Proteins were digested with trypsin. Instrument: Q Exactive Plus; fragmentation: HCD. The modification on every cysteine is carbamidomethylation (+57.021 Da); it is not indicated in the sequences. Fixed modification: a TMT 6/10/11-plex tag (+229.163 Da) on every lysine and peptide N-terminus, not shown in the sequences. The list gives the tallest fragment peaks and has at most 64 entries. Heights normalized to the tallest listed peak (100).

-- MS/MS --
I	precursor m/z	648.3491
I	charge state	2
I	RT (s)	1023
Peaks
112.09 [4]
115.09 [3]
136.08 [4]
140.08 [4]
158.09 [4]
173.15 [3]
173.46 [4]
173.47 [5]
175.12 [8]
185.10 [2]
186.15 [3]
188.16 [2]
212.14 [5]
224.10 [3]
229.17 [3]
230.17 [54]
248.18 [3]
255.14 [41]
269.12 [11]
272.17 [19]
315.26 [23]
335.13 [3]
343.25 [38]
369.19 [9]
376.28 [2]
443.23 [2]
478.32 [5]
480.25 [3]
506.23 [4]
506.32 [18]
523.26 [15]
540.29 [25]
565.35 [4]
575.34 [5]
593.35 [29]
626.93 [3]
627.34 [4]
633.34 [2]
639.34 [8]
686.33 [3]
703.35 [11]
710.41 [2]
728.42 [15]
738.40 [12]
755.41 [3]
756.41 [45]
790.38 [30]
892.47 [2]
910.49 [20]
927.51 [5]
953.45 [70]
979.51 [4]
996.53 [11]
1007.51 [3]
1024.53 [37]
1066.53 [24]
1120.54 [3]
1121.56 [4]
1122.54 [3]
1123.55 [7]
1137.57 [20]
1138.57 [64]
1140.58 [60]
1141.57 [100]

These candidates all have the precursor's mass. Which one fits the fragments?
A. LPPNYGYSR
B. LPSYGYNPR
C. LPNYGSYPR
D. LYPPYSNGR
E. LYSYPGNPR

Choose E, LYSYPGNPR. In terms of matched b and y ions, the counts are 3 for A, 6 for B, 5 for C, 5 for D and 13 for E.

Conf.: 99%
Annotated peaks: 112.09 imm R-NH3, 136.08 imm Y, 158.09 y1-NH3, 175.12 y1, 230.17 tag ion, 255.14 y2-NH3, 269.12 int. PGN, 272.17 y2, 315.26 a1, 343.25 b1, 369.19 y3-NH3, 443.23 y4, 478.32 a2, 506.32 b2, 523.26 y5-NH3, 540.29 y5, 565.35 a3, 575.34 b3-H2O, 593.35 b3, 639.34 precursor-H2O 2+, 686.33 y6-NH3, 703.35 y6, 728.42 a4, 738.40 b4-H2O, 756.41 b4, 790.38 y7, 892.47 b6-H2O, 910.49 b6, 953.45 y8, 996.53 a7, 1007.51 b7-NH3, 1024.53 b7